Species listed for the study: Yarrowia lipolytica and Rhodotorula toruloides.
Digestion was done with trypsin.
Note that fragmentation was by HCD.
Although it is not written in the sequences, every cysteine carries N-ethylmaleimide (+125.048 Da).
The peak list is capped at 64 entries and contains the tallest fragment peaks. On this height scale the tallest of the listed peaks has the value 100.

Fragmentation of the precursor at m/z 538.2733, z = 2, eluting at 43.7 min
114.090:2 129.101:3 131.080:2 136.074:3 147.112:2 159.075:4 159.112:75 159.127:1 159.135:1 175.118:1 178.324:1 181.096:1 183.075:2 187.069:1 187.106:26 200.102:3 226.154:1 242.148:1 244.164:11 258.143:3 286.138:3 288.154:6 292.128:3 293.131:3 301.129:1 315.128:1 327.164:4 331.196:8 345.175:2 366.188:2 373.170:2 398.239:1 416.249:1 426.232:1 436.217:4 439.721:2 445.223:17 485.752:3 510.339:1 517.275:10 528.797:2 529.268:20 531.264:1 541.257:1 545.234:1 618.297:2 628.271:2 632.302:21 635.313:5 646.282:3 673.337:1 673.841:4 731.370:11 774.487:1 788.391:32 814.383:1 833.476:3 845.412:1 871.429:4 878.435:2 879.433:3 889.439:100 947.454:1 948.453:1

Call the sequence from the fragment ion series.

The precursor at m/z 538.2733 with charge 2+ has a neutral mass of 1074.532 Da.

y series, C-terminal residue first, counted from water plus a proton (19.018):
y1 147.112: +128.094 = K
y2 244.164: +97.052 = P
y3 331.196: +87.032 = S
y4 517.275: +186.079 = W
y5 632.302: +115.027 = D
y6 731.370: +99.068 = V
y7 788.391: +57.021 = G
y8 889.439: +101.048 = T
From the last y ion to the whole peptide (MH+): 186.10 = a gap (could be S + V, in either order)

Reading from the N-terminal end, the b series starts at a proton (1.007):
b? 187.106: +186.099 = a gap (could be W, or S + V, in either order)
b? 288.154: +101.048 = T
b? 345.175: +57.021 = G

Sequence with mass gaps: [186.099 Da]TGVDWSPK.

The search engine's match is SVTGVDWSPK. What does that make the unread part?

186.099: SV, 186.100 by calculation
Whole peptide: calculated 1074.535 Da, measured 1074.532.

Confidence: 99%
Ion assignments:
147.11 y1
244.16 y2
331.20 y3
517.28 y4
632.30 y5
731.37 y6
366.19 y6²⁺
788.39 y7
889.44 y8
445.22 y8²⁺
187.11 b2
288.15 b3
345.18 b4
129.10 y1-H2O
226.15 y2-H2O
871.43 y8-H2O
436.22 y8-H2O²⁺
485.75 y9-H2O²⁺
327.16 b4-H2O
426.23 b5-H2O
541.26 b6-H2O
159.11 a2
529.27 prec-H2O²⁺
131.08 TG-CO internal
159.08 TG internal
258.14 VTG internal
373.17 TGVD internal